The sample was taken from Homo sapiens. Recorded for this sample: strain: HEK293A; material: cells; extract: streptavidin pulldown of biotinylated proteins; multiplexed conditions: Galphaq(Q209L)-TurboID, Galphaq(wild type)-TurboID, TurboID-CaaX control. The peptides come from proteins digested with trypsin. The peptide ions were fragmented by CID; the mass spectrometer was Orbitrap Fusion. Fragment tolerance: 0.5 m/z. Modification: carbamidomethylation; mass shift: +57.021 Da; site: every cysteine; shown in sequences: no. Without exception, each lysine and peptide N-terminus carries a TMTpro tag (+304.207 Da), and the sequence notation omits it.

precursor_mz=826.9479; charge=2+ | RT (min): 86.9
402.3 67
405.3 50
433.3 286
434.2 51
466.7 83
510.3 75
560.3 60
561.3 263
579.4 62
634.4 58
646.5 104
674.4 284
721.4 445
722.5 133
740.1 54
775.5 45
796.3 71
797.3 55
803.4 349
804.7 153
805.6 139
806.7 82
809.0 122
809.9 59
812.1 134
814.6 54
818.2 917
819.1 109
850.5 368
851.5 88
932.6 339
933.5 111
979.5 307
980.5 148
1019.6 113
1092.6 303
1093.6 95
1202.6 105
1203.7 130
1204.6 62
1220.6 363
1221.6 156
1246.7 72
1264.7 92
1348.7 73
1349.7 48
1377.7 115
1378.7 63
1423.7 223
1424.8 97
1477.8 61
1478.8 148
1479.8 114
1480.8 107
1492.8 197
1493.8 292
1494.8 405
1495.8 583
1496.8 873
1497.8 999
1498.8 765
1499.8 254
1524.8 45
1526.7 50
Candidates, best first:
  QQLEESSSALTR 0.99
PTMs: only the fixed ones
Formula: C62[13C]7H118N18[15N]2O26
Monoisotopic mass: 1651.8702 Da
Intensity explained: 49%
Backbone bonds with an ion: 9 of 11
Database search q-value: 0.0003
Observed mass: 1651.881 Da
Order taken from the database: S7-A9
Ion assignments:
ion	m/z
precursor-18^2+	818.2
y7	721.4
y8	850.5
y11	1220.6
b4	803.4
b5	932.6
y9	979.5
y10	1092.6
b1	433.3
b3	674.4
b2	561.3
y11 M+1	1221.6
y9 M+1	980.5
b11	1478.8
y7 M+1	722.5
y11-17	1203.7
b10	1377.7
b11 M+1	1479.8
b6	1019.6
b5 M+1	933.5
y11-18	1202.6
a3	646.5
y10 M+1	1093.6
b9	1264.7
y8 M+1	851.5
b9-18	1246.7
b10 M+1	1378.7
y11-17 M+1	1204.6
y6	634.4
b1 M+1	434.2
a1	405.3
a4	775.5